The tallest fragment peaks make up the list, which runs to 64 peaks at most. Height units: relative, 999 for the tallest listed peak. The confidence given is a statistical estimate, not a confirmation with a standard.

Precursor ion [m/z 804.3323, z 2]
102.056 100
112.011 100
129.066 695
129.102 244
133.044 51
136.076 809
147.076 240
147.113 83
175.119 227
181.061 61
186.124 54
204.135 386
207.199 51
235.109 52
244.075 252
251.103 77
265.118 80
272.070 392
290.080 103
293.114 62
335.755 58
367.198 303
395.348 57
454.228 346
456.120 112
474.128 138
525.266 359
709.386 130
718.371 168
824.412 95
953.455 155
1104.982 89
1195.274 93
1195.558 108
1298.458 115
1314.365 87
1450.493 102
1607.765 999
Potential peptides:
- EC(+57.02)SDYEDAIASYGK, firm
Mods: carbamidomethylation on C2; Calculated mass: 1606.6457 Da; Precursor error: +2.7 ppm; Matched intensity: 52%; Backbone bonds with an ion: 9 of 13; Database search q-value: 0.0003; Source protein: Glucosamine-6-phosphate deaminase (nagB, S6A2Z1); Order not shown by the fragments: E1-C2, S3-Y5, A8-I9
Ion assignments:
102.056 100 a1
112.011 100 none
129.066 695 none
129.102 244 y1-H2O
133.044 51 imm. C(cam)
136.076 809 imm. Y
147.076 240 none
147.113 83 y1
175.119 227 none
181.061 61 none
186.124 54 y2-H2O
204.135 386 y2
207.199 51 none
235.109 52 none
244.075 252 none
251.103 77 SY internal
265.118 80 YE-CO internal
272.070 392 b2-H2O
290.080 103 b2
293.114 62 YE internal
335.755 58 none
367.198 303 y3
395.348 57 none
454.228 346 y4
456.120 112 none
474.128 138 b4-H2O
525.266 359 y5
709.386 130 y7
718.371 168 none
824.412 95 y8
953.455 155 y9
1104.982 89 none
1195.274 93 none
1195.558 108 none
1298.458 115 none
1314.365 87 none
1450.493 102 none
1607.765 999 none

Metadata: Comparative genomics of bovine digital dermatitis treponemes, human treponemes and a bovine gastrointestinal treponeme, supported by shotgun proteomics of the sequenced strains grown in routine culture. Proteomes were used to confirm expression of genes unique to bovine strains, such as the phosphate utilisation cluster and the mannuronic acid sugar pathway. Sample conditions: organism: Treponema pedis; material: cell pellet. The peptides come from proteins digested with trypsin. The spectra were recorded on Q Exactive.